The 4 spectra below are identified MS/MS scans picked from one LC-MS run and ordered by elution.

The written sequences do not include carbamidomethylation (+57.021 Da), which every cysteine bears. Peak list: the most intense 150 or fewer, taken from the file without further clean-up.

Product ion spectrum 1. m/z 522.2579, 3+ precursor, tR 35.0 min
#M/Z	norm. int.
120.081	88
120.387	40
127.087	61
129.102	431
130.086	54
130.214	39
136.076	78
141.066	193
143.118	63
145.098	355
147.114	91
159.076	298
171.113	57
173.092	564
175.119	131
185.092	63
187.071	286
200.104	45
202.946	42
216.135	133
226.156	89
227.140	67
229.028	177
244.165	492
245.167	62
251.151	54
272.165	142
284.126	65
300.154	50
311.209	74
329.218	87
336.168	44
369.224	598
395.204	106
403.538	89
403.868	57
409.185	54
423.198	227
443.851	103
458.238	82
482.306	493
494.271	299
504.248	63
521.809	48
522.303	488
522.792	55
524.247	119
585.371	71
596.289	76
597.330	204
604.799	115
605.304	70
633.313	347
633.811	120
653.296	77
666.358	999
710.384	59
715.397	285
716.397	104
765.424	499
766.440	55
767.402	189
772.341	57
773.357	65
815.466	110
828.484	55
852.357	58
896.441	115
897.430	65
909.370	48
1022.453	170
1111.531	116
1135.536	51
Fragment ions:
mz,ion
147.11,y1 +K
244.17,y2 +P
710.38,y6
767.40,y7 +G
896.44,y8 +E
1111.53,y10 +SQ
604.80,y11^2+ +P
633.31,y12^2+ +G
187.07,b2 +GE
300.15,b3 +L
129.10,y1-H2O
130.09,y1-NH3
226.16,y2-H2O
227.14,y2-NH3
504.25,y9-NH3^2+
596.29,y11-NH3^2+
159.08,a2
272.17,a3
245.17,y2 M+1
605.30,y11^2+ M+1
633.81,y12^2+ M+1
Top hit: GELGPSQEGSEHIPK
Match probability: 0.99
Calculated monoisotopic mass: 1563.7529 Da
Error: -0.7 ppm
Matched intensity: 29%
Source protein: Isoform 12 of Sorbin and SH3 domain-containing protein 1 (SORBS1, Q9BX66-12)
Residues the ladder does not order: G1-E2, S6-Q7, S10-I13

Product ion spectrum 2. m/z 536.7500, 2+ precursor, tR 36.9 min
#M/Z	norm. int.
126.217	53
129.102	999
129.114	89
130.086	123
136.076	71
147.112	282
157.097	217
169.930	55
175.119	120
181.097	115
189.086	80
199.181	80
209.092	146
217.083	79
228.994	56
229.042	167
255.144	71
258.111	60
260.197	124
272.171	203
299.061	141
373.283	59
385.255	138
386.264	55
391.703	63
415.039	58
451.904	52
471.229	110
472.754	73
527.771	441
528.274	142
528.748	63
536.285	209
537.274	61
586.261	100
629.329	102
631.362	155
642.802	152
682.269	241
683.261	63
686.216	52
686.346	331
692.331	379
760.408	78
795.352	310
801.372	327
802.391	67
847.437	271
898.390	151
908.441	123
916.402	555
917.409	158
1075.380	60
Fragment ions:
mz,ion
175.12,y1 +R
272.17,y2 +P
385.26,y3 +I
629.33,y5 +ED
686.35,y6 +G
801.37,y7 +D
916.40,y8 +D
157.10,b2 +GV
898.39,b9
255.14,y2-NH3
129.10,a2
129.11,imm. R
917.41,y8 M+1
Top hit: GVDDGEDIPR
Match probability: 0.99
Calculated monoisotopic mass: 1071.4833 Da
Error: +2.0 ppm
Matched intensity: 41%
Source protein: IQ motif and SEC7 domain-containing protein 1 (IQSEC1, Q6DN90)
Residues the ladder does not order: G1-V2, E6-D7

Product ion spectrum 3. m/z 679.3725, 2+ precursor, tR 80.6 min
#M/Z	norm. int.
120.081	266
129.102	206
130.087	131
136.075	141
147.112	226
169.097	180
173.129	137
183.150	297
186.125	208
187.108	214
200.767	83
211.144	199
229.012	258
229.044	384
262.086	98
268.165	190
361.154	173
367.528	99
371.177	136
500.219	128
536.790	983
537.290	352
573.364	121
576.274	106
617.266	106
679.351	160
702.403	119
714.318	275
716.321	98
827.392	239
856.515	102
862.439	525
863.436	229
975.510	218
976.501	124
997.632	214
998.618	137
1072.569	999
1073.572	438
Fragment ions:
mz,ion
147.11,y1 +K
573.36,y5
702.40,y6 +E
862.44,y7 +C
975.51,y8 +L
1072.57,y9 +P
536.79,y9^2+
187.11,b2 +VS
129.10,y1-H2O
130.09,y1-NH3
169.10,b2-H2O
268.17,b3-H2O
183.15,int(PL-CO)
211.14,int(PL)
371.18,int(PLC)
500.22,int(PLCE)
537.29,y9^2+ M+1
863.44,y7 M+1
1073.57,y9 M+1
Top hit: VSVPLCEVDLVK
Match probability: 0.99
Calculated monoisotopic mass: 1356.7323 Da
Error: -1.4 ppm
Matched intensity: 63%
Source protein: Synaptotagmin-17 (SYT17, Q9BSW7)
Residues the ladder does not order: V1-S2, V8-V11

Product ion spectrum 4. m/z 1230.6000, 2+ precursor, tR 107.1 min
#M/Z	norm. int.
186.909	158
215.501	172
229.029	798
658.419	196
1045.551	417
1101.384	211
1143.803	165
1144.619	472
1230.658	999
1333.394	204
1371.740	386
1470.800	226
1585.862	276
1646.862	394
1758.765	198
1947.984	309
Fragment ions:
mz,ion
658.42,y6
1045.55,y9 +EEE
1144.62,y10 +V
1371.74,y12 +NI
1470.80,y13 +V
1585.86,y14 +D
1947.98,y18
Top hit: TYTM[Oxidation]GTGFDVNIVEEELGIISR
Match probability: 0.90
Calculated monoisotopic mass: 2459.1890 Da
Error: -1.4 ppm
Matched intensity: 41%
Source protein: Kinesin-like protein KIF21A (KIF21A, Q7Z4S6)
Residues the ladder does not order: T1-M4, G5-F8, N11-I12, L17-R22

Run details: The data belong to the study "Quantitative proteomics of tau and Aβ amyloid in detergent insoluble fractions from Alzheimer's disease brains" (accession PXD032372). Material from Homo sapiens was analysed. Conditions of this sample: material: frontal cortex; clinical group: Alzheimer's disease. Proteolysis was carried out with trypsin. Peptides were fragmented with HCD and the spectra were recorded on Orbitrap Eclipse.